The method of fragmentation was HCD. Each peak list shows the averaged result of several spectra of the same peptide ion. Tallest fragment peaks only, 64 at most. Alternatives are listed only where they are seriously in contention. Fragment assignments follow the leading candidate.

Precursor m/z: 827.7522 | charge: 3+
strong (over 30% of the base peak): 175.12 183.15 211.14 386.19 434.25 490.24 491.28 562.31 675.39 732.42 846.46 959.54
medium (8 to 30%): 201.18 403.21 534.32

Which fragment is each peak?
175.12 y1, 403.21 y3, 490.24 y4, 434.25 b1, 491.28 b2, 562.31 b3, 675.39 b4, 732.42 b5, 846.46 b6, 959.54 b7, 386.19 y3-NH3, 534.32 a3, 183.15 internal IP-CO, 211.14 internal IP

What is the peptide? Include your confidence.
{"(itraq8)-EGALGNIPIIAFC(cam)DTDSPMR": "secure"}

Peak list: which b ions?
b1, b2, b3, b4, b5, b6 and b7.

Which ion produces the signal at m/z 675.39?
m/z 675.39, ion b4, the first 4 residues (EGAL), charge 1+.

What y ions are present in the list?
y1, y3 and y4.